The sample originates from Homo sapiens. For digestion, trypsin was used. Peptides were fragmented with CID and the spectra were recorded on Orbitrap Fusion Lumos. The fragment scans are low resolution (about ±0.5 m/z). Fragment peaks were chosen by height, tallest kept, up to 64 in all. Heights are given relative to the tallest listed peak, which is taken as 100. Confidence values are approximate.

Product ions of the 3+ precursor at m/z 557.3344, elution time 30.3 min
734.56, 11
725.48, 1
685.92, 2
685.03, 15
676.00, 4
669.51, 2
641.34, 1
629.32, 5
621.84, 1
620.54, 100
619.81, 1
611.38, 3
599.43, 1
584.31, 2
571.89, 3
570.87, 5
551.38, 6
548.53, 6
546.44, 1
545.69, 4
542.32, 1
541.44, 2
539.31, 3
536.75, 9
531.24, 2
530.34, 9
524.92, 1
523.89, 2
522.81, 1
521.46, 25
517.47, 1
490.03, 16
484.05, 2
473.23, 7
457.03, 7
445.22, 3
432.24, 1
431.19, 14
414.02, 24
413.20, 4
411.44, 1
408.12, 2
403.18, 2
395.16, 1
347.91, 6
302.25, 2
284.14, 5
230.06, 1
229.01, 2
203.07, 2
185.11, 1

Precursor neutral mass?
Computed: 1668.981 Da. Method: (m/z − 1.00728) × 3.

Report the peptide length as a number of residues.
It has 12 residues.

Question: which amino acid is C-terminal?
Lysine, K.

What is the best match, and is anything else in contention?
TTVEPTPGK(+229.16)GPK(+229.16)
Match probability: 0.99

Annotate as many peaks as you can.
284.14 -> b3-H2O+, 413.20 -> b4-H2O+, 414.02 -> y8+++, 431.19 -> b4+, 432.24 -> b4+ M+1, 473.23 -> y2+, 490.03 -> y10+++, 521.46 -> y6++, 530.34 -> y3+, 531.24 -> y3+ M+1, 570.87 -> b9++, 620.54 -> y8++, 629.32 -> b6+, 685.03 -> y9++, 734.56 -> y10++